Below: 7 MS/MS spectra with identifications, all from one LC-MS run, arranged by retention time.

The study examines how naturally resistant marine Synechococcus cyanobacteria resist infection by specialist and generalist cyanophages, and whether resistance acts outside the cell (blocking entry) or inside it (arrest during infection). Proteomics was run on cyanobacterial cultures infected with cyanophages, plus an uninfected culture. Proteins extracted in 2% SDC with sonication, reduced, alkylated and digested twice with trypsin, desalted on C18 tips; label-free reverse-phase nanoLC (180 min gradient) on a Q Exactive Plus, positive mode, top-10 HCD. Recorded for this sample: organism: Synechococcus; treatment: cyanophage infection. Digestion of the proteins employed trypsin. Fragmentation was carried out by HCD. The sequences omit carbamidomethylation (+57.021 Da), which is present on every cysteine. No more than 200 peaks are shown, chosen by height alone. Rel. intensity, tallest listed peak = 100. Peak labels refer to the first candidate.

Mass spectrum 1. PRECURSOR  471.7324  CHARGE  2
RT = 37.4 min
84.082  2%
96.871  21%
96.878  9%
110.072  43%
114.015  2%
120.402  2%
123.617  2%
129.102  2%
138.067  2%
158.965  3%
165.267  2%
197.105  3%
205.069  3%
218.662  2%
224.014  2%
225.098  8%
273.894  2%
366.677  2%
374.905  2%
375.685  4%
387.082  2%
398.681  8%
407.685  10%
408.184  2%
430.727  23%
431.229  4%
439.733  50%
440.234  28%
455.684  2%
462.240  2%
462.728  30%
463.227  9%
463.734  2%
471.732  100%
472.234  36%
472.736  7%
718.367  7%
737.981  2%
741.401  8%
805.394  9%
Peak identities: 718.367: y7; 805.394: y8 +S; 225.098: b2 +HS; 398.681: b8(2+); 129.102: y1-H2O; 741.401: y8-CH4SO; 197.105: a2; 439.733: prec-CH4SO(2+); 462.728: prec-H2O(2+); 471.732: prec(2+); 84.082: immonium K-NH3; 110.072: immonium H; 440.234: prec-CH4SO(2+) isotope; 463.227: prec-H2O(2+) isotope; 472.234: prec(2+) isotope; 472.736: prec(2+) 2nd isotope
Peptide matches:
1. HSGRPGGM[Oxidation]K, probability 90%
Modified residues: oxidation on M8 | Error: +0.1 ppm | Explained intensity: 76% | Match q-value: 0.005

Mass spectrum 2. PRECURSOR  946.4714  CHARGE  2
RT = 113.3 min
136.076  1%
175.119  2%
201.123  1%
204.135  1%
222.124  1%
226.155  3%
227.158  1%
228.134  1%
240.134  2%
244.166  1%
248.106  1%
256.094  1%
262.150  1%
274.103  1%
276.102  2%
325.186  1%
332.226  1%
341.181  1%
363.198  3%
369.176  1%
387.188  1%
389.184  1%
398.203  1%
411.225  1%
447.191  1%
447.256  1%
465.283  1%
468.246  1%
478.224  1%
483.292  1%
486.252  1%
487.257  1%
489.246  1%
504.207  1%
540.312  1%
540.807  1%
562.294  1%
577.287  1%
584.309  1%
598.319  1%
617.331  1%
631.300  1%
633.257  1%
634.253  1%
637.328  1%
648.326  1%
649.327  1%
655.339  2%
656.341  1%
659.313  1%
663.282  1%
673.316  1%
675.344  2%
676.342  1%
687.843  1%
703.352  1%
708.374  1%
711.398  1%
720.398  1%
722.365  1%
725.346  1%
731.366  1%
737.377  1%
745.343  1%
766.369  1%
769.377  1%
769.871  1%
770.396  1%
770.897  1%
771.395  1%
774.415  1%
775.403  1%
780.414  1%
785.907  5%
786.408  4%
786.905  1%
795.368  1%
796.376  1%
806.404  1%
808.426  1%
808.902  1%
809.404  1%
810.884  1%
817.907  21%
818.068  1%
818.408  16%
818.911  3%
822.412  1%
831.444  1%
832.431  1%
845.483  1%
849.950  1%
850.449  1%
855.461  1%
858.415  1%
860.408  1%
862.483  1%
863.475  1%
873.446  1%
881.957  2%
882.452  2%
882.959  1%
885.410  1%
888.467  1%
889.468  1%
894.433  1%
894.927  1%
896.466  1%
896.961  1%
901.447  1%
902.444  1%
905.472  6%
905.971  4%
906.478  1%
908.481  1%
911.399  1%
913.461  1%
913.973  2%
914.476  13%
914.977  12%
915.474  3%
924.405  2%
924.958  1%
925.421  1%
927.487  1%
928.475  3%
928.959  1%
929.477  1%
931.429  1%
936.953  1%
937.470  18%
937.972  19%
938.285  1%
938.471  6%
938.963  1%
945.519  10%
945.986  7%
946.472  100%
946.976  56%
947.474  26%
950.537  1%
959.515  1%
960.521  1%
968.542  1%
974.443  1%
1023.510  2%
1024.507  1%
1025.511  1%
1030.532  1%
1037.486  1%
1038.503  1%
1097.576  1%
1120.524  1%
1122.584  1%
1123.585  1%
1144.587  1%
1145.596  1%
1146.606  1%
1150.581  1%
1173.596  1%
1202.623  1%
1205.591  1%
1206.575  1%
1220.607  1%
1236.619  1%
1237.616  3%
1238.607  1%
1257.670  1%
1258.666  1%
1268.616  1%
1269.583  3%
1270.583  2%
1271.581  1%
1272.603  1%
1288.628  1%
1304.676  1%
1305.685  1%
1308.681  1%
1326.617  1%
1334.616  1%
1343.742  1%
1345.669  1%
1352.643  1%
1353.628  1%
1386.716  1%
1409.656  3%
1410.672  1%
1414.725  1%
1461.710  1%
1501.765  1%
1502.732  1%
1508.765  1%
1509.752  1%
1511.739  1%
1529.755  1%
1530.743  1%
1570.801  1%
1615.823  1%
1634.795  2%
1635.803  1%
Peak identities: 175.119: y1 +R; 262.150: y2 +S; 363.198: y3 +T; 478.224: y4 +D; 577.287: y5 +V; 648.326: y6 +A; 795.368: y7 +M[Oxidation]; 924.405: y8 +E; 1037.486: y9 +L; 1150.581: y10 +L; 1237.616: y11 +S; 1352.643: y12 +D; 1409.656: y13 +G; 769.377: y14(2+) +K; 1634.795: y15 +P; 817.907: y15(2+); 881.957: y16(2+) +K; 483.292: b4; 540.312: b5 +G; 655.339: b6 +D; 855.461: b8 +SL; 968.542: b9 +L; 1097.576: b10 +E; 1414.725: b13 +M[Oxidation]AV; 1529.755: b14 +D; 631.300: y6-NH3; 731.366: y7-CH4SO; 860.408: y8-CH4SO; 1334.616: y12-H2O; 737.377: y14-CH4SO(2+); 1570.801: y15-CH4SO; 785.907: y15-CH4SO(2+); 808.902: y15-H2O(2+); 849.950: y16-CH4SO(2+); 873.446: y16-NH3(2+); 240.134: b2-H2O; 465.283: b4-H2O; 637.328: b6-H2O; 725.346: b7-NH3; 950.537: b9-H2O; 1511.739: b14-H2O; 1501.765: a14; 914.476: prec-CH4SO(2+); 937.470: prec-H2O(2+); 946.472: prec(2+); 201.123: SL internal; 226.155: KP internal; 387.188: AVDT internal; 398.203: PKGD internal; 447.191: EM[Oxidation]AV internal; 598.319: PKGDSL internal; 227.158: KP internal isotope; 649.327: y6 isotope; 656.341: b6 isotope; 786.408: y15-CH4SO(2+) isotope; 786.905: y15-CH4SO(2+) 2nd isotope; 796.376: y7 isotope; 809.404: y15-H2O(2+) isotope; 818.408: y15(2+) isotope; 818.911: y15(2+) 2nd isotope; 850.449: y16-CH4SO(2+) isotope; 882.452: y16(2+) isotope; 882.959: y16(2+) 2nd isotope; 914.977: prec-CH4SO(2+) isotope; 915.474: prec-CH4SO(2+) 2nd isotope; 937.972: prec-H2O(2+) isotope; 938.471: prec-H2O(2+) 2nd isotope; 946.976: prec(2+) isotope; 947.474: prec(2+) 2nd isotope; 1635.803: y15 isotope
Peptide matches:
1. EKPKGDSLLEM[Oxidation]AVDTSR, probability 90%
Modified residues: oxidation on M11 | Error: -3.9 ppm | Explained intensity: 78% | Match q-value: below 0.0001

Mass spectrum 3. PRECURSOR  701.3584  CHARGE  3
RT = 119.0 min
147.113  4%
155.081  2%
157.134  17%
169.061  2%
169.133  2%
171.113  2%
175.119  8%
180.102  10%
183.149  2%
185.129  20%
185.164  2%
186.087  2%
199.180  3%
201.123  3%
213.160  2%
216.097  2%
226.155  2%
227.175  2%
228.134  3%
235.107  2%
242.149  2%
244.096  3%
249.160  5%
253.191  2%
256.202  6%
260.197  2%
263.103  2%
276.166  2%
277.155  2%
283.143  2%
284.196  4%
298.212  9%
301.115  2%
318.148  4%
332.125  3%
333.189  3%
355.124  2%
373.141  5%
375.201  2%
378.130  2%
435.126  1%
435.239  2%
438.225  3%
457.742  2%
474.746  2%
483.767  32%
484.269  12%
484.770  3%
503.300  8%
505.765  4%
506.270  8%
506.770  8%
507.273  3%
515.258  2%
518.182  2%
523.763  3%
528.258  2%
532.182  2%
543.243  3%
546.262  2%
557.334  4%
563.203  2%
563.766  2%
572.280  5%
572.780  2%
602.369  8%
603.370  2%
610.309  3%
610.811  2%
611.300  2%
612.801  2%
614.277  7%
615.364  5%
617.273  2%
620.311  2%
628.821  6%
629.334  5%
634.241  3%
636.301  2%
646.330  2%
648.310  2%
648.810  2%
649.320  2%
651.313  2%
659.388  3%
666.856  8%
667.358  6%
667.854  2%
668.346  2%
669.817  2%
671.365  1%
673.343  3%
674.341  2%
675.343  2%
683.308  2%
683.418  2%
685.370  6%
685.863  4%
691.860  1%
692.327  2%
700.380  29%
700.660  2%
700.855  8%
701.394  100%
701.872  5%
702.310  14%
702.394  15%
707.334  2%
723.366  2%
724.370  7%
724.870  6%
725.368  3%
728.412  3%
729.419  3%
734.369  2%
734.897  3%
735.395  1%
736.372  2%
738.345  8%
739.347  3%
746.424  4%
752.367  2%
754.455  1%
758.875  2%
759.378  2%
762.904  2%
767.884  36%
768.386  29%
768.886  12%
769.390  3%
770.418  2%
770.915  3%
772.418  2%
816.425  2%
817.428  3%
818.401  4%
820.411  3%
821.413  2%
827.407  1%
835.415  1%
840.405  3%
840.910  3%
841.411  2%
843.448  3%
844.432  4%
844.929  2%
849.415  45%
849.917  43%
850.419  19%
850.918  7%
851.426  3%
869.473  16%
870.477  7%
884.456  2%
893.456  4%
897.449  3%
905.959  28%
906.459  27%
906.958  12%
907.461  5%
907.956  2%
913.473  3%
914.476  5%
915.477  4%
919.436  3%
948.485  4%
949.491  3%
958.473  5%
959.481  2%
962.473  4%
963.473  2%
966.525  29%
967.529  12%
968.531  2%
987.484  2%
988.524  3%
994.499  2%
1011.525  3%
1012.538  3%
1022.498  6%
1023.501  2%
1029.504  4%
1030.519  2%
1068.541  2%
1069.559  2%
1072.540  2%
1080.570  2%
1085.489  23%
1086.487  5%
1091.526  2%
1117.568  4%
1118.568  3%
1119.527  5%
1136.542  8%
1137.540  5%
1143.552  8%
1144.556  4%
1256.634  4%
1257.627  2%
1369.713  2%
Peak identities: 147.113: y1 +K; 260.197: y2 +I; 557.334: y5 +PEA; 772.418: y7 +TN; 869.473: y8 +P; 435.239: y8(2+); 966.525: y9 +P; 483.767: y9(2+); 1080.570: y10 +N; 987.484: y19(2+); 333.189: b3 +KGF; 503.300: b5 +AV; 602.369: b6 +V; 659.388: b7 +G; 746.424: b8 +S; 893.456: b9 +M[Oxidation]; 1022.498: b10 +E; 1136.542: b11 +N; 669.817: y12-H2O(2+); 728.412: b8-H2O; 438.225: b9-H2O(2+); 1072.540: b11-CH4SO; 994.499: a10; 375.201: GFAV internal; 636.301: PPTNPE internal; 484.269: y9(2+) isotope; 484.770: y9(2+) 2nd isotope; 603.370: b6 isotope; 870.477: y8 isotope; 967.529: y9 isotope; 968.531: y9 2nd isotope; 1023.501: b10 isotope; 1137.540: b11 isotope
Peptide matches:
1. KGFAVVGSM[Oxidation]ENPPTNPEAIK, probability 99%
Modified residues: oxidation on M9 | Error: +0.9 ppm | Explained intensity: 17% | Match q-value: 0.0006

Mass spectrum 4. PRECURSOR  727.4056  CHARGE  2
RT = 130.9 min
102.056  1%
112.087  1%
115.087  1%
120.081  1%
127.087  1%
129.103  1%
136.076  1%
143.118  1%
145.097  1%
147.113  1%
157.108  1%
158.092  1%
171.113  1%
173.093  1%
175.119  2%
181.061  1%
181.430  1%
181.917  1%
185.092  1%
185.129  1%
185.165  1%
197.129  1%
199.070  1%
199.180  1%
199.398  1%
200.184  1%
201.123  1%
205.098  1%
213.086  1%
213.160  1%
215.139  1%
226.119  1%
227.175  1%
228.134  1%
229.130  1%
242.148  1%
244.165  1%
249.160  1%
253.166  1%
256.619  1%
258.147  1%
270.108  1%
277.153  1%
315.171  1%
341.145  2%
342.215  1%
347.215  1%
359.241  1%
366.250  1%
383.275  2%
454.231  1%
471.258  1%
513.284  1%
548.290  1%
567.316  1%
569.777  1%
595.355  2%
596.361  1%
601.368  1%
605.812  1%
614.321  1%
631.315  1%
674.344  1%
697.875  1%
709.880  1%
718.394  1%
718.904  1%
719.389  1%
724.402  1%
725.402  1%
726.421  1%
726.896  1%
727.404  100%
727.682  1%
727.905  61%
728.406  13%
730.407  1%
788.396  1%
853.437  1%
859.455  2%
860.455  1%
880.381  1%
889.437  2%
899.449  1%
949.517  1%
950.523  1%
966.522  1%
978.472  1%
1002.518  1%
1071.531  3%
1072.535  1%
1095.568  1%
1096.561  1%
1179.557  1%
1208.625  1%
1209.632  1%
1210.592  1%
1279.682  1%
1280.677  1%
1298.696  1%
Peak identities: 175.119: y1 +R; 359.241: y3 +LA; 601.368: y5 +IE; 730.407: y6 +E; 859.455: y7 +E; 1071.531: y9 +PD; 614.321: y10(2+) +R; 227.175: b2 +LL; 383.275: b3 +R; 595.355: b5 +PD; 724.402: b6 +E; 853.437: b7 +E; 966.522: b8 +I; 1095.568: b9 +E; 548.290: b9(2+); 1279.682: b11 +LA; 157.108: y1-H2O; 158.092: y1-NH3; 229.130: y2-NH3; 342.215: y3-NH3; 471.258: y4-NH3; 1210.592: y10-NH3; 605.812: y10-NH3(2+); 366.250: b3-NH3; 199.180: a2; 718.394: prec-H2O(2+); 727.404: prec(2+); 185.092: PD-CO internal; 185.129: LA internal; 213.086: PD internal; 102.056: immonium E; 112.087: immonium R-NH3; 200.184: a2 isotope; 596.361: b5 isotope; 725.402: b6 isotope; 727.905: prec(2+) isotope; 728.406: prec(2+) 2nd isotope; 860.455: y7 isotope; 1072.535: y9 isotope; 1280.677: b11 isotope
Peptide matches:
1. LLRPDEEIELAR, probability 99%
Modified residues: none | Error: +2.1 ppm | Explained intensity: 90% | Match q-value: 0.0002

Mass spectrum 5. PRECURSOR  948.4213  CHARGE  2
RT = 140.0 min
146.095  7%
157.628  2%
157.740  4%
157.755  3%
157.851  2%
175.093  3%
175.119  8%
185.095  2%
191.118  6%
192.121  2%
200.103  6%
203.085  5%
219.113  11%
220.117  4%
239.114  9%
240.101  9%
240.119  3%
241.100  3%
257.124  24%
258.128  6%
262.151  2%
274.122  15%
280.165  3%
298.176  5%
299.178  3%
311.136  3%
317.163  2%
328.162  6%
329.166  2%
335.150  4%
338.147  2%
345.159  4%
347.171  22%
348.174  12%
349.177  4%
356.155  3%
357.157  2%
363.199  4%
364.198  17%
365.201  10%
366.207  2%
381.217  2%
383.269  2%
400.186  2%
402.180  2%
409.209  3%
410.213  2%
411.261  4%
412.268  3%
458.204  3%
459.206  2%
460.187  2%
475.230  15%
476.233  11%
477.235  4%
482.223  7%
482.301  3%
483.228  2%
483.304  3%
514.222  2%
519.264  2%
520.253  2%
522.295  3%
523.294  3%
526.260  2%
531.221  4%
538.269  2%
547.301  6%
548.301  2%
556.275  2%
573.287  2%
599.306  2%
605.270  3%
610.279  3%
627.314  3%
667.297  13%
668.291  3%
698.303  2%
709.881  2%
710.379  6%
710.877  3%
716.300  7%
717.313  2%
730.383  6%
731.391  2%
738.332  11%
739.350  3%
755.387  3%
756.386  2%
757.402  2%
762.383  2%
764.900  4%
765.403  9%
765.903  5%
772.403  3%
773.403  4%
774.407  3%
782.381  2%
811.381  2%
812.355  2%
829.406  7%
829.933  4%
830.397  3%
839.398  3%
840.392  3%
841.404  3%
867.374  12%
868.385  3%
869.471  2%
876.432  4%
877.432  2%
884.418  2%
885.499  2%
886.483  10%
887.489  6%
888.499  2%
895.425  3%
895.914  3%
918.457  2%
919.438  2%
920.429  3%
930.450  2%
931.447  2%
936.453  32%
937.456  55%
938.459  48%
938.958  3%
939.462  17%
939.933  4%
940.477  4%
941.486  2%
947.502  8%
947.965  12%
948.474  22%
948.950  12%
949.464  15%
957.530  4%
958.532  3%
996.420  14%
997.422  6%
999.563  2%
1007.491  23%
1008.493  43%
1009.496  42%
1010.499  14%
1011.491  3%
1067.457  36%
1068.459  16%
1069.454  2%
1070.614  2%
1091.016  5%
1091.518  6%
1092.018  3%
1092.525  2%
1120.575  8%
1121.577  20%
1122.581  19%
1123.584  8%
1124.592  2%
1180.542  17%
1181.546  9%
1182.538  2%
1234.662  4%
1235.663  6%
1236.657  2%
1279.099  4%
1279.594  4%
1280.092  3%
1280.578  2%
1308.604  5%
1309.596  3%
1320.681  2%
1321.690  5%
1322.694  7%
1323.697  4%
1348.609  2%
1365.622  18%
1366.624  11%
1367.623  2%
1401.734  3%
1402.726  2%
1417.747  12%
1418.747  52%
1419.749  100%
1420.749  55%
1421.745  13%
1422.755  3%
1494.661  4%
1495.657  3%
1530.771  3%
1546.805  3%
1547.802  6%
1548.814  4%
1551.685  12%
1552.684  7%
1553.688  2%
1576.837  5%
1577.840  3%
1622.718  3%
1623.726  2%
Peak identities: 175.119: y1 +R; 335.150: y2 +C; 482.223: y3 +F; 610.279: y4 +Q; 667.297: y5 +G; 738.332: y6 +A; 867.374: y7 +E; 996.420: y8 +E; 1067.457: y9 +A; 1180.542: y10 +I; 1308.604: y11 +Q; 1365.622: y12 +G; 1494.661: y13 +E; 1551.685: y14 +G; 1622.718: y15 +A; 203.085: b2 +MA; 274.122: b3 +A; 345.159: b4 +A; 402.180: b5 +G; 531.221: b6 +E; 716.300: b8 +GQ; 811.381: b9-H2O; 812.355: b9-NH3; 317.163: a4; 200.103: AAG internal; 257.124: AGQ internal; 258.128: AGQ internal isotope; 483.228: y3 isotope; 868.385: y7 isotope; 997.422: y8 isotope; 1068.459: y9 isotope; 1069.454: y9 2nd isotope; 1181.546: y10 isotope; 1309.596: y11 isotope; 1366.624: y12 isotope; 1367.623: y12 2nd isotope; 1495.657: y13 isotope; 1552.684: y14 isotope; 1553.688: y14 2nd isotope; 1623.726: y15 isotope
Peptide matches:
1. MAAAGEGQIAEEAGQFCR, probability 99%
Modified residues: only the fixed ones | Error: -1.1 ppm | Explained intensity: 21% | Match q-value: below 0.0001

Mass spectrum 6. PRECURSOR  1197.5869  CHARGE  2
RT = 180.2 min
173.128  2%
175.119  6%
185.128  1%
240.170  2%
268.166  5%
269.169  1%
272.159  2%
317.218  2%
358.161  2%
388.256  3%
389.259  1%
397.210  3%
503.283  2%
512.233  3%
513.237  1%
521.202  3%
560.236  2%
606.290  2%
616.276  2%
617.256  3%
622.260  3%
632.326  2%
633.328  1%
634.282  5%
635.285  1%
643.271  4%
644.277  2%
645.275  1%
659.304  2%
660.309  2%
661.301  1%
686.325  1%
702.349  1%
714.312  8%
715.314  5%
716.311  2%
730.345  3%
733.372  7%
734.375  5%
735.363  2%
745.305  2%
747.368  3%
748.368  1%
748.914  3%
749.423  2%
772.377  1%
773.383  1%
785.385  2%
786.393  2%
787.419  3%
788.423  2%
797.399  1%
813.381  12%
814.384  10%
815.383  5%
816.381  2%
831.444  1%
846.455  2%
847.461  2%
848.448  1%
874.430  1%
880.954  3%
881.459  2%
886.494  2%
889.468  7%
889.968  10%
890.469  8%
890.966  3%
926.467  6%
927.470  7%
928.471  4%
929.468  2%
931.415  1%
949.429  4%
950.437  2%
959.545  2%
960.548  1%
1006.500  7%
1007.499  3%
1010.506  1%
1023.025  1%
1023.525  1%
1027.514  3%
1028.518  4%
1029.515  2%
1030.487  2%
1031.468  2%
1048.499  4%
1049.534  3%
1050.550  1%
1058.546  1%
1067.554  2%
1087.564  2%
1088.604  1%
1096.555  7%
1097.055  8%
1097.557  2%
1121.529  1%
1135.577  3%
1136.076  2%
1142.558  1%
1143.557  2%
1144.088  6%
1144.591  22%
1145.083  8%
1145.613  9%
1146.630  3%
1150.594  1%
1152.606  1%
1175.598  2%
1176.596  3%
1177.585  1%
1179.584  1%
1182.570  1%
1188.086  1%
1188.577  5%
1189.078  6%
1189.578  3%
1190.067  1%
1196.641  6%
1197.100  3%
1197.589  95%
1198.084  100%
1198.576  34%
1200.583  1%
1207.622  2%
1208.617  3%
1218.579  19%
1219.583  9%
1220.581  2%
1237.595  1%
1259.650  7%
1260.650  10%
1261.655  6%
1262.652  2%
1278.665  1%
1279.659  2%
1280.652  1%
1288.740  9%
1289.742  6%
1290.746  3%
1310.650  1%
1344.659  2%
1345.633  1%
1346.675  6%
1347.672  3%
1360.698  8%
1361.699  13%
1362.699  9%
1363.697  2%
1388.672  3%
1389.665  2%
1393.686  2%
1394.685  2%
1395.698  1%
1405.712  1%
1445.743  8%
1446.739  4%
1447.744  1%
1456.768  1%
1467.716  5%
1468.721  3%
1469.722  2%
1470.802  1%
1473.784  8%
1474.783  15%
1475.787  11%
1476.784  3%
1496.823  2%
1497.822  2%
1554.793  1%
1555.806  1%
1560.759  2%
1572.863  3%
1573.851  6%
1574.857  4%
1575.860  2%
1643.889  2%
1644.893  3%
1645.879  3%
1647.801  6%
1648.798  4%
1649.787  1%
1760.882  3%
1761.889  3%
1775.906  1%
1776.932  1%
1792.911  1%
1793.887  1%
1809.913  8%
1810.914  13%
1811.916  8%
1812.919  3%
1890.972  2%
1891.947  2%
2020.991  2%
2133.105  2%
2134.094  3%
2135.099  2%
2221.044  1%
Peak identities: 175.119: y1 +R; 622.260: y5; 1006.500: y9; 1121.529: y10 +D; 1218.579: y11 +P; 1346.675: y12 +K; 1445.743: y13 +V; 1560.759: y14 +D; 1647.801: y15 +S; 1760.882: y16 +I; 880.954: y16(2+); 1023.025: y19(2+) +GNI; 1096.555: y20(2+) +F; 521.202: b5; 634.282: b6 +I; 747.368: b7 +I; 949.429: b9 +SD; 1048.499: b10 +V; 1176.596: b11 +K; 1388.672: b13 +PD; 772.377: y14-NH3(2+); 616.276: b6-H2O; 617.256: b6-NH3; 730.345: b7-NH3; 931.415: b9-H2O; 1030.487: b10-H2O; 1031.468: b10-NH3; 686.325: b13-NH3(2+); 606.290: a6; 1188.577: prec-H2O(2+); 1197.589: prec(2+); 272.159: GTL internal; 635.285: b6 isotope; 748.368: b7 isotope; 881.459: y16(2+) isotope; 950.437: b9 isotope; 1007.499: y9 isotope; 1023.525: y19(2+) isotope; 1097.055: y20(2+) isotope; 1097.557: y20(2+) 2nd isotope; 1189.078: prec-H2O(2+) isotope; 1189.578: prec-H2O(2+) 2nd isotope; 1198.084: prec(2+) isotope; 1198.576: prec(2+) 2nd isotope; 1219.583: y11 isotope; 1220.581: y11 2nd isotope; 1347.672: y12 isotope; 1389.665: b13 isotope; 1446.739: y13 isotope; 1447.744: y13 2nd isotope; 1648.798: y15 isotope; 1761.889: y16 isotope
Peptide matches:
1. SDFGNIISDVKPDGTLITACDR, probability 99%
Modified residues: only the fixed ones | Error: +2.5 ppm | Explained intensity: 44% | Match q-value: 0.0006

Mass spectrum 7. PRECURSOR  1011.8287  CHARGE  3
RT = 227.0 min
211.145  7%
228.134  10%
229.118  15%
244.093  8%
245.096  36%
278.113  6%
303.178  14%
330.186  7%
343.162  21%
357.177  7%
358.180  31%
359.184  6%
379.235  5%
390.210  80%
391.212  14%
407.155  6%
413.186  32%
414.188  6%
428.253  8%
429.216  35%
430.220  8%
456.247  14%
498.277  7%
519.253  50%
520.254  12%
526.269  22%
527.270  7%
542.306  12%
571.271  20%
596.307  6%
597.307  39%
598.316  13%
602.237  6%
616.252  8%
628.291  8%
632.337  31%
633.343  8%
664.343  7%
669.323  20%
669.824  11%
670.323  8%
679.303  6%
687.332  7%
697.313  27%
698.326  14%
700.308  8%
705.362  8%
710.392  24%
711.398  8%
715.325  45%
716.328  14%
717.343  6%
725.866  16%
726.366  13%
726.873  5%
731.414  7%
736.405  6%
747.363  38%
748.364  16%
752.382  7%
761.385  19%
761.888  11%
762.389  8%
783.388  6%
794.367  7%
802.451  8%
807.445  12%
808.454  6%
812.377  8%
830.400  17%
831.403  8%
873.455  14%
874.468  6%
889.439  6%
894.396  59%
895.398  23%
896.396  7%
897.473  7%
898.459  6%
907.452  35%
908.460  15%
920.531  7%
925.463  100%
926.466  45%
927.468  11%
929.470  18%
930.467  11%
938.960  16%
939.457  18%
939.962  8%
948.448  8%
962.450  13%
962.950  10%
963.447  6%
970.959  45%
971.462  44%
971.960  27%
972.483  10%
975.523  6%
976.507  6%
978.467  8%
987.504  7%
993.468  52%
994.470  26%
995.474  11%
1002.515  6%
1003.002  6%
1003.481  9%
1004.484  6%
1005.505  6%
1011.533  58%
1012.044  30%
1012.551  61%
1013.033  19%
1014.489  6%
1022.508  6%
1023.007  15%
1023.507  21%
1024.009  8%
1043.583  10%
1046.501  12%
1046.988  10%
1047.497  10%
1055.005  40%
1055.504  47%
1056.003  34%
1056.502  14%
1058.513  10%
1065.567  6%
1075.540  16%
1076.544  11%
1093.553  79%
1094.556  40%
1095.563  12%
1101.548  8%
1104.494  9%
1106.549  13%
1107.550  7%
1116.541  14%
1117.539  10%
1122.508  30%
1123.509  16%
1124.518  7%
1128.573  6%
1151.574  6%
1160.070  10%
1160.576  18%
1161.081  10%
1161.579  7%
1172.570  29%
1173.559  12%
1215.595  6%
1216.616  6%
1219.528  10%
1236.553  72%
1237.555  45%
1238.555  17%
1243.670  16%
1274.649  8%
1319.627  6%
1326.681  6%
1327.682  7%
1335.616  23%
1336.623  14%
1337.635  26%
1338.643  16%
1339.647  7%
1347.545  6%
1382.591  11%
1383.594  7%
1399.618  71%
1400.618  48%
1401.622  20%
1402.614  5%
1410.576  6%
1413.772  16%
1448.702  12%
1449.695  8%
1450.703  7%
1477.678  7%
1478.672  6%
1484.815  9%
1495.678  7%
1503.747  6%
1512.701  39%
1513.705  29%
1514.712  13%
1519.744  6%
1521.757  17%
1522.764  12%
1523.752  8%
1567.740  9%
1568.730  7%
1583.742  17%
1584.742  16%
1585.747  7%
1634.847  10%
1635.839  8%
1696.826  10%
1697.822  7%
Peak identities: 303.178: y2 +QR; 390.210: y3 +S; 519.253: y4 +E; 632.337: y5 +L; 747.363: y6 +D; 894.396: y7 +M[Oxidation]; 993.468: y8 +V; 1122.508: y9 +E; 1236.553: y10 +N; 1399.618: y11 +Y; 700.308: y11(2+); 1512.701: y12 +L; 1583.742: y13 +A; 1696.826: y14 +L; 970.959: y16(2+) +PM[Oxidation]; 1055.005: y18(2+) +PA; 1160.070: y20(2+) +PI; 228.134: b3 +AGV; 343.162: b4 +D; 456.247: b5 +L; 571.271: b6 +D; 628.291: b7 +G; 715.325: b8 +S; 812.377: b9 +P; 925.463: b10 +I; 1022.508: b11 +P; 1093.553: b12 +A; 1337.635: b14 +PM[Oxidation]; 1521.757: b16 +LA; 1634.847: b17 +L; 830.400: y7-CH4SO; 929.470: y8-CH4SO; 1058.513: y9-CH4SO; 1104.494: y9-H2O; 1219.528: y10-NH3; 1335.616: y11-CH4SO; 1382.591: y11-NH3; 1448.702: y12-CH4SO; 1495.678: y12-NH3; 1519.744: y13-CH4SO; 938.960: y16-CH4SO(2+); 962.450: y16-NH3(2+); 1023.007: y18-CH4SO(2+); 697.313: b8-H2O; 794.367: b9-H2O; 907.452: b10-H2O; 1075.540: b12-H2O; 1319.627: b14-H2O; 1503.747: b16-H2O; 428.253: a5; 687.332: a8; 897.473: a10; 211.145: PI internal; 229.118: DL internal; 244.093: NE internal; 245.096: PM[Oxidation] internal; 278.113: YN internal; 358.180: PM[Oxidation]L internal; 379.235: PIPA internal; 407.155: YNE internal; 413.186: PAPM[Oxidation] internal; 429.216: APM[Oxidation]L internal; 526.269: PAPM[Oxidation]L internal; 597.307: PAPM[Oxidation]LA internal; 705.362: PM[Oxidation]LALY internal; 359.184: PM[Oxidation]L internal isotope; 391.212: y3 isotope; 414.188: PAPM[Oxidation] internal isotope; 430.220: APM[Oxidation]L internal isotope; 520.254: y4 isotope; 527.270: PAPM[Oxidation]L internal isotope; 633.343: y5 isotope; 716.328: b8 isotope; 748.364: y6 isotope; 831.403: y7-CH4SO isotope; 895.398: y7 isotope; 896.396: y7 2nd isotope; 908.460: b10-H2O isotope; 926.466: b10 isotope; 927.468: b10 2nd isotope; 930.467: y8-CH4SO isotope; 939.457: y16-CH4SO(2+) isotope; 939.962: y16-CH4SO(2+) 2nd isotope; 962.950: y16-NH3(2+) isotope; 963.447: y16-NH3(2+) 2nd isotope; 971.462: y16(2+) isotope; 971.960: y16(2+) 2nd isotope; 994.470: y8 isotope; 995.474: y8 2nd isotope; 1023.507: y18-CH4SO(2+) isotope; 1024.009: y18-CH4SO(2+) 2nd isotope; 1055.504: y18(2+) isotope; 1056.003: y18(2+) 2nd isotope; 1056.502: y18(2+) 3rd isotope; 1076.544: b12-H2O isotope; 1094.556: b12 isotope; 1095.563: b12 2nd isotope; 1123.509: y9 isotope; 1124.518: y9 2nd isotope; 1160.576: y20(2+) isotope; 1161.081: y20(2+) 2nd isotope; 1161.579: y20(2+) 3rd isotope; 1237.555: y10 isotope; 1238.555: y10 2nd isotope; 1336.623: y11-CH4SO isotope; 1338.643: b14 isotope; 1339.647: b14 2nd isotope; 1383.594: y11-NH3 isotope; 1400.618: y11 isotope; 1401.622: y11 2nd isotope; 1402.614: y11 3rd isotope; 1449.695: y12-CH4SO isotope; 1450.703: y12-CH4SO 2nd isotope; 1513.705: y12 isotope; 1514.712: y12 2nd isotope; 1522.764: b16 isotope; 1584.742: y13 isotope; 1585.747: y13 2nd isotope; 1635.839: b17 isotope; 1697.822: y14 isotope
Peptide matches:
1. AGVDLDGSPIPAPM[Oxidation]LALYNEVM[Oxidation]DLESQR, probability 99%
Modified residues: oxidation on M14 and oxidation on M22 | Error: +5.7 ppm | Explained intensity: 74% | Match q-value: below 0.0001